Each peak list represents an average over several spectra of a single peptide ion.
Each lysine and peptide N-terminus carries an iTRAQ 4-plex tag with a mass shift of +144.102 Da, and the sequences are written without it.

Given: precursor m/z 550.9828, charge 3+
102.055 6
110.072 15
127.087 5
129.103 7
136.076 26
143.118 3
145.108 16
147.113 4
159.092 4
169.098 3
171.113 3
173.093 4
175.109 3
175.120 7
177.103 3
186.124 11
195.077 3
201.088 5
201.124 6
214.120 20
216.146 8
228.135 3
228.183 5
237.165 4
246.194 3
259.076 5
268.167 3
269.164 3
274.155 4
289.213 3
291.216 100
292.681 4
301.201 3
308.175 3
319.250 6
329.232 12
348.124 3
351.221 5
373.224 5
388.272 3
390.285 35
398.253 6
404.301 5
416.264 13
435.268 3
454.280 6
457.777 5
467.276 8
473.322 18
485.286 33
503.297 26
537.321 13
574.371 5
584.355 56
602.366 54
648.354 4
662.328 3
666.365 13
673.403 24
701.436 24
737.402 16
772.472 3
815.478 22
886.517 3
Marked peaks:
| m/z | ion |
|---|---|
| 102.055 | Imm-E |
| 143.118 | internal VA-CO |
| 145.108 | cleaved tag |
| 171.113 | internal VA |
| 173.093 | internal AE-CO |
| 186.124 | internal VN-CO |
| 201.088 | internal AE |
| 201.124 | internal IS |
| 214.120 | internal VN |
| 216.146 | b1 |
| 237.165 | y3-CH4SO++ |
| 269.164 | y3++ |
| 291.216 | y1 |
| 329.232 | b2 |
| 348.124 | internal AEM(ox) |
| 388.272 | a3 |
| 390.285 | y2 |
| 398.253 | b3-H2O |
| 416.264 | b3 |
| 473.322 | y3-CH4SO |
| 485.286 | b4-H2O |
| 503.297 | b4 |
| 537.321 | y3 |
| 574.371 | a5 |
| 584.355 | b5-H2O |
| 602.366 | b5 |
| 648.354 | y4-H2O |
| 666.365 | y4 |
| 673.403 | y5-CH4SO |
| 701.436 | b6 |
| 737.402 | y5 |
| 772.472 | y6-CH4SO |
| 815.478 | b7 |
| 886.517 | y7-CH4SO |
Match: AISSVVNVAEM(ox)VK (confident, 99%)
Mods: oxidation on M11; Calculated mass: 1649.9266 Da; Bond coverage: 12 of 12; Order not fixed by the main ion series: none

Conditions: Species: Plasmodium falciparum. Dissociation method: HCD.